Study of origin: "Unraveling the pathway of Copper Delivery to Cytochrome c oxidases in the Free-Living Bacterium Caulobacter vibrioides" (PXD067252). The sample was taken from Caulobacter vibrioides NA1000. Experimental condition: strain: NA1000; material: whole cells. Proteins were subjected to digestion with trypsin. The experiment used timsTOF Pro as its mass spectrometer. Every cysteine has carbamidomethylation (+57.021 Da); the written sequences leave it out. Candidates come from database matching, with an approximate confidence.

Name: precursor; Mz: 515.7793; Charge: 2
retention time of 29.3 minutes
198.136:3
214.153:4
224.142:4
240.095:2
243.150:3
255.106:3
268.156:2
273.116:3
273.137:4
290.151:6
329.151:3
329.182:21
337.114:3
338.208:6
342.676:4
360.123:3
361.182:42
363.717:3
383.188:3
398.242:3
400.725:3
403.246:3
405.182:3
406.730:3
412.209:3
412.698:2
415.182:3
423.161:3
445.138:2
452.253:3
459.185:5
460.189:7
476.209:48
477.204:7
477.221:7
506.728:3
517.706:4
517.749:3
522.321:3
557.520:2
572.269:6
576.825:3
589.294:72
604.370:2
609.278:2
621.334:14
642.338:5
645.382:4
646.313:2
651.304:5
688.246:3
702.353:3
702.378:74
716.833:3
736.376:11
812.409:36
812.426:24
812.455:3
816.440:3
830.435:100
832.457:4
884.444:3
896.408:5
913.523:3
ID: TVQLLDADR (99%)
Formula: C43H75N13O16
Theoretical neutral mass: 1029.5455 Da
Precursor error: -1.4 ppm
Cleavages seen: 5 of 8
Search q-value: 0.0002
Protein match: Anhydro-N-acetylmuramic acid kinase (anmK, Q9A757)
Observed mass: 1029.544 Da
Order not fixed by the main ion series: T1-V2, A7-R9
Interpreted peaks: {"y2-NH3": 273.116, "b3": 329.182, "y3": 361.182, "int. LDAD": 415.182, "y4-NH3": 459.185, "y4": 476.209, "y5-NH3": 572.269, "y5": 589.294, "y6": 702.378, "y7-H2O": 812.426, "y7": 830.435}